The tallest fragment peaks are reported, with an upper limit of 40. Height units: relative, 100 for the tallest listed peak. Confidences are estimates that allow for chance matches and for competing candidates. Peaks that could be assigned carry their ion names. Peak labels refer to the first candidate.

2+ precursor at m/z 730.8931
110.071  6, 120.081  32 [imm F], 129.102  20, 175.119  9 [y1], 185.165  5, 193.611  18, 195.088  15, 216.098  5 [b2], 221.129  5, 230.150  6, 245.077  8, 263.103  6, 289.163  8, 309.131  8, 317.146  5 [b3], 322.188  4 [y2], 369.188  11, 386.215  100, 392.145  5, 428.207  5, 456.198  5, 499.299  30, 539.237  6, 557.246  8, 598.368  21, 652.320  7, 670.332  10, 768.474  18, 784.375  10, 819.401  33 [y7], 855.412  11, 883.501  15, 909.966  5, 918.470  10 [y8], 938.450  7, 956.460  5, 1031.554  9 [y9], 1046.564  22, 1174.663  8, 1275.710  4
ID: TNTLLVPLGDDFR, firm, 99%
Molecular formula: C65H105N17O21
Calculated monoisotopic mass: 1459.7671 Da
Matched intensity: 20%
Bond coverage: 7 of 12
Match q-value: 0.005
Observed mass: 1459.772 Da
Stretches of unproven order: T1-N2, P7-D11

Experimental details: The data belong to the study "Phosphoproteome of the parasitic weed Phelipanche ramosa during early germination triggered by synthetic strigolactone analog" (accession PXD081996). Phenol protein extraction with phosphatase inhibitors, SP3 trypsin digestion, TiO2 phosphopeptide enrichment; nanoLC (PepMap Neo C18, 120 min gradient) on Orbitrap Exploris 240, data-dependent HCD, label-free. The digesting enzyme was trypsin. The peptide ions were fragmented by HCD; the mass spectrometer was Orbitrap Exploris 240.